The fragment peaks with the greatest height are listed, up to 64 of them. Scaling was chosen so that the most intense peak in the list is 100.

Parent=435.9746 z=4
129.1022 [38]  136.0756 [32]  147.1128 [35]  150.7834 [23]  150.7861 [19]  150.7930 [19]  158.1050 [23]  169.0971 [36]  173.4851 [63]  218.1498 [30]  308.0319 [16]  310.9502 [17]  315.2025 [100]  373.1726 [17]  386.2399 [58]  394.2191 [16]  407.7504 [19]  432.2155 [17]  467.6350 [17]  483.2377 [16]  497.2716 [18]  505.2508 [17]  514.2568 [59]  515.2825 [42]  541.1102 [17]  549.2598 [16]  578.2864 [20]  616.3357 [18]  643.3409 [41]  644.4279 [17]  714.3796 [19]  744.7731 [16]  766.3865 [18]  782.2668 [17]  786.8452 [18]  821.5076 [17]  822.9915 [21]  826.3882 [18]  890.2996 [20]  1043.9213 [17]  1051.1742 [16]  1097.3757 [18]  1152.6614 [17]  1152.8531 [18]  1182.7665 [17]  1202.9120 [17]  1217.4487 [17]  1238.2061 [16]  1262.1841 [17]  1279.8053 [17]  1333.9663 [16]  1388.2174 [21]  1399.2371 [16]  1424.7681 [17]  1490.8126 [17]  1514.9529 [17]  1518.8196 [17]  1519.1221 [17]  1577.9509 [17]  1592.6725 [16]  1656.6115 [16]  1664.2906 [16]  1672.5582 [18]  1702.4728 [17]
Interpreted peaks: y1 147.1128, y2 218.1498, y3 315.2025, y3^2 158.1050, y4 386.2399, y5 515.2825, y7 643.3409, y8 714.3796, b3 373.1726, b9^2 514.2568, b11^2 578.2864, y1-H2O 129.1022, y5-H2O 497.2716, y9-NH3 826.3882, b9-H2O^2 505.2508
Best candidate: KDEKPATQEAGAEAPAK
Match confidence: 99%
Mods: none
Monoisotopic mass: 1739.8690 Da
Precursor error: +0.2 ppm
Share of listed intensity explained: 37%
Cleavages seen: 9 of 16
Order not fixed by the main ion series: K1-E3, K4-E9

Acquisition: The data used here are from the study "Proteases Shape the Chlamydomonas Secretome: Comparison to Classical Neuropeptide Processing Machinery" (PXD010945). Source species: Chlamydomonas reinhardtii. Digestion enzyme: trypsin. MS instrument: Orbitrap Fusion.